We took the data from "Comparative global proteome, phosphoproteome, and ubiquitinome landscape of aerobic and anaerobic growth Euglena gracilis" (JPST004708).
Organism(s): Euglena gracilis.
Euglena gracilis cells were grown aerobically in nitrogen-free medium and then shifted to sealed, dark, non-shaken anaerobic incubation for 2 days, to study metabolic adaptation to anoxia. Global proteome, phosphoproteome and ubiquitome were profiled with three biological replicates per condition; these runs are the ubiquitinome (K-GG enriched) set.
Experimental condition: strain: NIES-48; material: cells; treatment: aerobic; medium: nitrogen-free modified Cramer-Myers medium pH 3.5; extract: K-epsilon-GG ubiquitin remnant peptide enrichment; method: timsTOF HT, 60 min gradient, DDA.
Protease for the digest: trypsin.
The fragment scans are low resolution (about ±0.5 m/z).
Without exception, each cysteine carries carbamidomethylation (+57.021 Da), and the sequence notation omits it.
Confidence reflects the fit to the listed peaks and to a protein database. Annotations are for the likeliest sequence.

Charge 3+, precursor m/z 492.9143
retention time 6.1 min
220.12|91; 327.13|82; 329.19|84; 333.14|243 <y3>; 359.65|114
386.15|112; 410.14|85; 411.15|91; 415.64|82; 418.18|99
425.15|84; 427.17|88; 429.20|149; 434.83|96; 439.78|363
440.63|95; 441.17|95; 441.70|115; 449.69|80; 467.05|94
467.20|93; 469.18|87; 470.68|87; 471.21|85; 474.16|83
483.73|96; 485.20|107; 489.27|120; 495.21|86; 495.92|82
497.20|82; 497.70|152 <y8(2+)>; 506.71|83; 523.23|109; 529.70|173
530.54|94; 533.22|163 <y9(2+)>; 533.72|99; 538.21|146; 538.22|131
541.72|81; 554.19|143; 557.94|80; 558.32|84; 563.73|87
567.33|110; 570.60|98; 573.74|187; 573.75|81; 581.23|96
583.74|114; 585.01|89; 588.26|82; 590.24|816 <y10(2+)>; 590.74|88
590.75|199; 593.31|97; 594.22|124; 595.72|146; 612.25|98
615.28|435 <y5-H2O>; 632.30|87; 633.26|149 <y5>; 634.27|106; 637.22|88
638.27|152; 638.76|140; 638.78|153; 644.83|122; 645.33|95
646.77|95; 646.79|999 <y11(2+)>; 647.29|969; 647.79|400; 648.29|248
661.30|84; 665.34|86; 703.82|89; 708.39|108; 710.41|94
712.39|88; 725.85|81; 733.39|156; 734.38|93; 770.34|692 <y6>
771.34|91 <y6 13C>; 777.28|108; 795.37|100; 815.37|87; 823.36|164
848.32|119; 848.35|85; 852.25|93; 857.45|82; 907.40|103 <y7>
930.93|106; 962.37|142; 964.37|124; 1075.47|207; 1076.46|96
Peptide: ALLNASHHYHDAK
Confidence: almost certain
Modified residues: none
Elemental formula: C65H97N21O19
Calculated mass: 1475.7270 Da
Intensity explained: 26%
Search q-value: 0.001
Source protein: Dihydrolipoyl dehydrogenase (lpd, Q6KCL9)
Precursor neutral mass: 1475.721 Da